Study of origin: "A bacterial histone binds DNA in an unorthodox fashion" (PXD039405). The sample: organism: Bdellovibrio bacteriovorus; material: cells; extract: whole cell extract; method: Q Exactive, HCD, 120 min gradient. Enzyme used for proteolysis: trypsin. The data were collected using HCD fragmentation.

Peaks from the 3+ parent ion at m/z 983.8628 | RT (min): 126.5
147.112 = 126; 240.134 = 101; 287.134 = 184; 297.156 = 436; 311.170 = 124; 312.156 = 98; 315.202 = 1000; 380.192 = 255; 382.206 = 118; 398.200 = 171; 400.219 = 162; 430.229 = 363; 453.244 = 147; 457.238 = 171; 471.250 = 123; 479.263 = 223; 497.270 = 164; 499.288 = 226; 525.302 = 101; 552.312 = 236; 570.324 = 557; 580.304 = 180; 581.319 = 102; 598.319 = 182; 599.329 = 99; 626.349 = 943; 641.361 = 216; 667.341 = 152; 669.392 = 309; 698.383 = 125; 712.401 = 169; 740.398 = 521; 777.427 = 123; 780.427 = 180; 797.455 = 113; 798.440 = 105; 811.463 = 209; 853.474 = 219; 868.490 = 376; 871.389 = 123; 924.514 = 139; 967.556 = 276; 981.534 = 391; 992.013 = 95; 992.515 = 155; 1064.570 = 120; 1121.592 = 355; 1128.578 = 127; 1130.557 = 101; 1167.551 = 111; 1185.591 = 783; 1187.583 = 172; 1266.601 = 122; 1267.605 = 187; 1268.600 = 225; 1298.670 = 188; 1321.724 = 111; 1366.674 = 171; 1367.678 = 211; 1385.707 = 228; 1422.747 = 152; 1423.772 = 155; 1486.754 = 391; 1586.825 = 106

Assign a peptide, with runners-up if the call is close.
#1 AVSAQLVAAGVPAQTVTSIGM(+15.99)GALNPVDPAK (very high)

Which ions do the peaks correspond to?
y1 147.112 | b3-H2O 240.134 | int(SAQ) 287.134 | int(PAQ) 297.156 | b4-H2O 311.170 | int(PVD) 312.156 | y3 315.202 | int(PAQT) 398.200 | int(SAQL) 400.219 | y4 430.229 | b5 457.238 | int(PAQTV) 497.270 | b6-H2O 552.312 | b6 570.324 | int(PAQTVT) 598.319 | y6 626.349 | b7 669.392 | y7 740.398 | b9 811.463 | y8 853.474 | b10 868.490 | y9 924.514 | b11 967.556 | y10 981.534 | y20 2+ 992.013 | y20 2+ isotope 992.515 | y11-CH4SO 1064.570 | y12-CH4SO 1121.592 | y11 1128.578 | y12 1185.591 | y13 1298.670 | y14 1385.707 | y15-CH4SO 1422.747 | y15 1486.754

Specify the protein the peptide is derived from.
Putative outer membrane protein (yiaD, Q6MJK7, Bdellovibrio bacteriovorus), residues 159 to 189.

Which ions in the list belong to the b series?
b5, b6, b7, b9, b10 and b11.

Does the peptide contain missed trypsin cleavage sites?
No missed cleavages.